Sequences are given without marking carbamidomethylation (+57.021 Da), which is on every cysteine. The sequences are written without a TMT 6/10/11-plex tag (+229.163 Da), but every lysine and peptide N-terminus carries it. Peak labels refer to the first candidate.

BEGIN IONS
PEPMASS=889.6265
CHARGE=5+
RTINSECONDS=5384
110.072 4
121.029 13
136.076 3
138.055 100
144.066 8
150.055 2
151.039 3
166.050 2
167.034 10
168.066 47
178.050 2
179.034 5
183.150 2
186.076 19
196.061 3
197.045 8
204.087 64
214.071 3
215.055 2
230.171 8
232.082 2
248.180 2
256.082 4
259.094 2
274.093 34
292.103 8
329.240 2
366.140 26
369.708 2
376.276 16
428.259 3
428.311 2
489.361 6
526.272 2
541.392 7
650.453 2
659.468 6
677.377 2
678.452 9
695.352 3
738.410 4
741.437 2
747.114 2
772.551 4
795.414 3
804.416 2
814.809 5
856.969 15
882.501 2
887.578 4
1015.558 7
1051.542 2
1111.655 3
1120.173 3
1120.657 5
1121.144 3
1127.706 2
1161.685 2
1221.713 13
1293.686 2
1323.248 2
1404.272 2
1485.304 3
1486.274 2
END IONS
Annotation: 376.276 y1 +K; 489.361 y2 +I; 659.468 y4 +GL; 772.551 y5 +I; 887.578 y6 +D; 329.240 b1 +V; 428.311 b2 +V; 541.392 b3 +L; 678.452 b4 +H; 650.453 a4; 138.055 HexNAc fragment; 144.066 HexNAc fragment; 168.066 HexNAc-2H2O; 186.076 HexNAc-H2O; 204.087 HexNAc; 274.093 NeuAc-H2O; 292.103 NeuAc; 366.140 HexHexNAc; 747.114 Y0^3+; 814.809 Y1^3+; 882.501 Y2^3+; 1120.173 Y0^2+; 1221.713 Y1^2+; 1323.248 Y2^2+; 1404.272 Y3^2+; 1485.304 Y4^2+; 110.072 immonium H; 136.076 immonium Y; 230.171 intact tag
ID: VVLHPN(+2204.77)YSNVDIGLIK [highly likely]
PTMs: an N-glycan of composition HexNAc4Hex5NeuAc2 on N6 | Mass error: +2.1 ppm | Matched intensity: 76% | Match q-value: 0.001 | Precursor neutral mass: 4443.096 Da

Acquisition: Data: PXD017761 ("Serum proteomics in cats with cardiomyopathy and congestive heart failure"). Organism: Felis catus. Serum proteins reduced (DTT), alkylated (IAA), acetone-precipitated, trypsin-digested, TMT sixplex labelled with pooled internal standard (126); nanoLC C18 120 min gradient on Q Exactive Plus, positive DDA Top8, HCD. Recorded for this sample: material: serum. The sample was digested using trypsin.